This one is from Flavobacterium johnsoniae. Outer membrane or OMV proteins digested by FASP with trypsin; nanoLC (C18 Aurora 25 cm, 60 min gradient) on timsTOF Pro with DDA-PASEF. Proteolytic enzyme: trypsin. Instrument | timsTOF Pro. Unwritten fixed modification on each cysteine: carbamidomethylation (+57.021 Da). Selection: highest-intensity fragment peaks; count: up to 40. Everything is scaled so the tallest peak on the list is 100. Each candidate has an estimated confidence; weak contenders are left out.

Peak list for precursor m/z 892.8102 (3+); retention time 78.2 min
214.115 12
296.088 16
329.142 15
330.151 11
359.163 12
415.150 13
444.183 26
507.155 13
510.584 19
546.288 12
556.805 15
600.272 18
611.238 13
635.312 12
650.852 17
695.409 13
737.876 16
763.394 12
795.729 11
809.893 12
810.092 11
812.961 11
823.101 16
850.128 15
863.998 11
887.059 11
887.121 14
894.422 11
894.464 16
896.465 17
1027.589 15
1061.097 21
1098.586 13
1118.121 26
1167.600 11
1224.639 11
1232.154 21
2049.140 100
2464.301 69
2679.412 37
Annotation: 812.961 -> y14^2, 2049.140 -> y18, 1232.154 -> y22^2, 214.115 -> b2, 329.142 -> b3, 611.238 -> b6-17, 809.893 -> b15-17^2, 887.121 -> precursor-17^3
Match: NVDNNAPDLVLNKNNTFVISLFSK, probability 60%; or something unlisted, probability 40%
Observed mass: 2675.409 Da